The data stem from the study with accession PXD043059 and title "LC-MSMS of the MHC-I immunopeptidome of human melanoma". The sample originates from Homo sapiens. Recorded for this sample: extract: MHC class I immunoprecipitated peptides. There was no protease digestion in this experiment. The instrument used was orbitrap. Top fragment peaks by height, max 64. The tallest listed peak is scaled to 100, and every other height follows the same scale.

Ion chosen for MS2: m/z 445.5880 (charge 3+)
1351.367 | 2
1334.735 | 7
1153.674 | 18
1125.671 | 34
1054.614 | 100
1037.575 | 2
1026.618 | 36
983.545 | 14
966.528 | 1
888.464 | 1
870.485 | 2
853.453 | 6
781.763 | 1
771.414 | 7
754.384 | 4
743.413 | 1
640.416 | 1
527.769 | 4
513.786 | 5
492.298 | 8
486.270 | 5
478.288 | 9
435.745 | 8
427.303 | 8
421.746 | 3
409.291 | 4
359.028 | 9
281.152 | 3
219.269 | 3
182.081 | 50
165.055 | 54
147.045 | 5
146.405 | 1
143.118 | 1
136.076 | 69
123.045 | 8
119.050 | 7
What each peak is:
182.08,y1 +Y
281.15,y2 +V
486.27,b4
771.41,b6 +RE
870.49,b7 +V
435.75,b7^2+
1054.61,b9 +IA
1153.67,b10 +V
754.38,b6-NH3
853.45,b7-NH3
1037.58,b9-NH3
136.08,immonium Y
Hits: {"RTLDREVIAVY": "confident"}
PTMs: none
Mass error: +5.1 ppm
Matched intensity: 55%
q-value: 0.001
From protein: Cadherin-13 (CDH13, P55290)
Neutral mass: 1333.742 Da